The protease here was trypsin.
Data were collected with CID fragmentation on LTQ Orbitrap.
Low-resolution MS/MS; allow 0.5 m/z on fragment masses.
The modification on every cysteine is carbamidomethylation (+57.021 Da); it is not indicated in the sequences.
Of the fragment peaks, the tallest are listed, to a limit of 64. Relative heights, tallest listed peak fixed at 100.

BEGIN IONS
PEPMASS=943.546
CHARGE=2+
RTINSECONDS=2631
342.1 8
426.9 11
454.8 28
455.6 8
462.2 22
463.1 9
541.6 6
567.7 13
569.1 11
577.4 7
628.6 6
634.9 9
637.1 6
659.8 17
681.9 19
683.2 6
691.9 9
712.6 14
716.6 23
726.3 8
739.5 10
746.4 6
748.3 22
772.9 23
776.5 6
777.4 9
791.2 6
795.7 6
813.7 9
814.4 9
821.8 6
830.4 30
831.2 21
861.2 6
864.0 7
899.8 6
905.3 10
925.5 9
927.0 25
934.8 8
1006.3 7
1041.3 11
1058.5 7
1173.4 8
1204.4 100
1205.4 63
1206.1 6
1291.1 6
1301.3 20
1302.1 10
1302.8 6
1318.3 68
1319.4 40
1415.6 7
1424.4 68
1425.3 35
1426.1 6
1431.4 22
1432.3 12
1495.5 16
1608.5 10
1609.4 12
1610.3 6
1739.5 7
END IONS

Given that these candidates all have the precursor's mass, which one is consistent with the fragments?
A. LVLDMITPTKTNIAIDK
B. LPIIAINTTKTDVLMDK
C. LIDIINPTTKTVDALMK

LIDIINPTTKTVDALMK (C). In terms of matched b and y ions, the counts are 1 for A, 2 for B and 20 for C.

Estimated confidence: almost certain, 99%
Fragment assignments: 342.1 -> b3 | 426.9 -> a4 | 462.2 -> y4 | 463.1 -> y4 isotope | 659.8 -> y12^2 | 712.6 -> b13^2 | 716.6 -> y13^2 | 748.3 -> b14^2 | 772.9 -> y14^2 | 777.4 -> y7 | 830.4 -> y15^2 | 905.3 -> y8 | 1006.3 -> y9 | 1204.4 -> y11 | 1205.4 -> y11 isotope | 1301.3 -> y12-NH3 | 1318.3 -> y12 | 1319.4 -> y12 isotope | 1424.4 -> b13 | 1425.3 -> b13 isotope | 1431.4 -> y13 | 1432.3 -> y13 isotope | 1495.5 -> b14 | 1608.5 -> b15 | 1609.4 -> b15 isotope | 1739.5 -> b16